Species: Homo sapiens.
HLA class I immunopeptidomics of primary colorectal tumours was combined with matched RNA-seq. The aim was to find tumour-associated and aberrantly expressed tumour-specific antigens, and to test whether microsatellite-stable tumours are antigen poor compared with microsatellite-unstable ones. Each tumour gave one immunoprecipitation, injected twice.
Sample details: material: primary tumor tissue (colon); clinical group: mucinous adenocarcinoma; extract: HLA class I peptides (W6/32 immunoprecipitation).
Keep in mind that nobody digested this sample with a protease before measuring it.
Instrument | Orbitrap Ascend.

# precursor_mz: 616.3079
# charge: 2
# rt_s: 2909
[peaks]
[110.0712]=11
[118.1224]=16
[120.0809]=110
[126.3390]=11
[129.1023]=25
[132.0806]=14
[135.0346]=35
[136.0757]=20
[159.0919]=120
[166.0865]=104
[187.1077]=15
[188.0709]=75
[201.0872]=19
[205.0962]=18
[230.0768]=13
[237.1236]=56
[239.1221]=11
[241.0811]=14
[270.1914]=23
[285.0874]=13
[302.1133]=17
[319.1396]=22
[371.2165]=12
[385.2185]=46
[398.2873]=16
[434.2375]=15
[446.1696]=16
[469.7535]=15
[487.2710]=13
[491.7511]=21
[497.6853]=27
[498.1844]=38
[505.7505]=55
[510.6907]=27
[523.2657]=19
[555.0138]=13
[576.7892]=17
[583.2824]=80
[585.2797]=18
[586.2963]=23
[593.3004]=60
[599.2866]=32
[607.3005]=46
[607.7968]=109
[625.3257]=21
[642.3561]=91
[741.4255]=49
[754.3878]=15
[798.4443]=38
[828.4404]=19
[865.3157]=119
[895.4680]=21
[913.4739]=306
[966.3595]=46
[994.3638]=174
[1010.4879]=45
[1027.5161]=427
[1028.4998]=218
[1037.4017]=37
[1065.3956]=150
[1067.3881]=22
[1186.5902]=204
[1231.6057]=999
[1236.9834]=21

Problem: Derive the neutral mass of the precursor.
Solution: The calculation (m/z − 1.00728) × 2 returns 1230.601 Da.

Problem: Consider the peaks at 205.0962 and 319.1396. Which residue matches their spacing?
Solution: It works out to 114.0434, which fits asparagine (N) (residue mass 114.0429).

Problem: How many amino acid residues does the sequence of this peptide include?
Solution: It contains 10 residues.

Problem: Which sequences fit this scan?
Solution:
1. RIKEDVGDNW (high, 99%)

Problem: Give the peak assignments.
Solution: W immonium (159.0919); y1 (205.0962); b2 (270.1914); y2-NH3 (302.1133); y2 (319.1396); b6++ (371.2165); b3 (398.2873); b9-NH3++ (505.7505); p-H2O++ (607.3005); p-NH3++ (607.7968); b5-NH3 (625.3257); b5 (642.3561); b6 (741.4255); b7 (798.4443); b8-H2O (895.4680); b8 (913.4739); b9-NH3 (1010.4879); b9 (1027.5161); p (1231.6057)